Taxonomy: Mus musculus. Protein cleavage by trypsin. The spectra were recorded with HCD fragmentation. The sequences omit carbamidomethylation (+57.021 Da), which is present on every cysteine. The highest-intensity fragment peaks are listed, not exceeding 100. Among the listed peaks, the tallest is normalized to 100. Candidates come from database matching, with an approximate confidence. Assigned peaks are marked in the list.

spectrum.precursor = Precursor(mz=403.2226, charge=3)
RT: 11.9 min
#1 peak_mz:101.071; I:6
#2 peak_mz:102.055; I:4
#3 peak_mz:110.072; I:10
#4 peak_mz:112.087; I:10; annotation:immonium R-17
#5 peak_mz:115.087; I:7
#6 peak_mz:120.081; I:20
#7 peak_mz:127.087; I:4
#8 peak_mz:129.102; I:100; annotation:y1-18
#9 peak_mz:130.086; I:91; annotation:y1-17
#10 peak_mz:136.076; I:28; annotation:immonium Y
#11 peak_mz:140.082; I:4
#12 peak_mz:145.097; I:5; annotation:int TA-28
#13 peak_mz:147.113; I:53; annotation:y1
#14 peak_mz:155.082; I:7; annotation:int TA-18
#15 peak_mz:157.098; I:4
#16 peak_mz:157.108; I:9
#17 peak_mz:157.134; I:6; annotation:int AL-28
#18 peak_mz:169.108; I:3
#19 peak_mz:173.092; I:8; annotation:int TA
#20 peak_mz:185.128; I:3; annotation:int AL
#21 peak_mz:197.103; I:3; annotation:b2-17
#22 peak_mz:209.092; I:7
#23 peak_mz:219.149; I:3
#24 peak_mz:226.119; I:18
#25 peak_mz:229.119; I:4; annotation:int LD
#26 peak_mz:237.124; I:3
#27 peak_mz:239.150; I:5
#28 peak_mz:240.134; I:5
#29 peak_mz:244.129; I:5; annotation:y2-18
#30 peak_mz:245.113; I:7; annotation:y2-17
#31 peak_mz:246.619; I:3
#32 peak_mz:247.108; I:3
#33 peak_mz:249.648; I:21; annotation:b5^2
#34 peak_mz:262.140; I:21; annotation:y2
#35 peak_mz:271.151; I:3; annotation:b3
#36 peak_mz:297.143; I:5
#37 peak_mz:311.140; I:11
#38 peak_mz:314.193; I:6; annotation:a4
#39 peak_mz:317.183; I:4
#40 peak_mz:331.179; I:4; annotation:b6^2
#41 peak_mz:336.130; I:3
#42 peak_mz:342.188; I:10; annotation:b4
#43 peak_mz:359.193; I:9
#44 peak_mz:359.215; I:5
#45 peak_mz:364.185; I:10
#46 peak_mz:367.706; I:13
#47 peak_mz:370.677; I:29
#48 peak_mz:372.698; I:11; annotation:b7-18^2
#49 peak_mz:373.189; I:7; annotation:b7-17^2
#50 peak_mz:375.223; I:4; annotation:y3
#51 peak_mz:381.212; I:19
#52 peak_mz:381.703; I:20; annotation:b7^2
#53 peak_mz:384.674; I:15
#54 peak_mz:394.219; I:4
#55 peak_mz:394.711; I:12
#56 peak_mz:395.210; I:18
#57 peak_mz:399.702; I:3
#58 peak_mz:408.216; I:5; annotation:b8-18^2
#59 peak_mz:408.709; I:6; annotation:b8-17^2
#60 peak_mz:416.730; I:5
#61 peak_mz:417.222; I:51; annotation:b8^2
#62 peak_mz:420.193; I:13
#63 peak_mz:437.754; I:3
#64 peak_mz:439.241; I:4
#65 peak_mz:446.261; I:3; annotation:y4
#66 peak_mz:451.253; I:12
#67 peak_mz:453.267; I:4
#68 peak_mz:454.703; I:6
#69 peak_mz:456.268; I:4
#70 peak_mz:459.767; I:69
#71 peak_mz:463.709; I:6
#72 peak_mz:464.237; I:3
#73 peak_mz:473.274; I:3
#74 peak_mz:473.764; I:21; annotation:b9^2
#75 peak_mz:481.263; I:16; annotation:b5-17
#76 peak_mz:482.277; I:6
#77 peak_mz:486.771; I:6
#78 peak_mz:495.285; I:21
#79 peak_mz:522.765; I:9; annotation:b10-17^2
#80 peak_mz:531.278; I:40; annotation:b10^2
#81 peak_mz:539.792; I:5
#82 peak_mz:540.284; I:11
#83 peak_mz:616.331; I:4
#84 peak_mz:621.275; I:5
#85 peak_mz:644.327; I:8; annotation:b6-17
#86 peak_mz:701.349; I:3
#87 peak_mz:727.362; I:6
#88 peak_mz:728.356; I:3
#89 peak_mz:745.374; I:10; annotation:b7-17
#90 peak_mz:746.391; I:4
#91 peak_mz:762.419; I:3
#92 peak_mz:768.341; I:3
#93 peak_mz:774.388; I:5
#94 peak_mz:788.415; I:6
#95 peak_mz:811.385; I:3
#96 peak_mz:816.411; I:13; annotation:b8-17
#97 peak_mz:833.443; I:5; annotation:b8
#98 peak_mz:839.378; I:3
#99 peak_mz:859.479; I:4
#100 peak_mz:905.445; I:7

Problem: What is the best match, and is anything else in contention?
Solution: RGGARYTALDK (0.99)

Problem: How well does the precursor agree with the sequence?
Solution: The theoretical value, m/z 403.2229, yields a relative error of -0.8 ppm.

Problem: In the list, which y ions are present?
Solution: y1, y2, y3 and y4.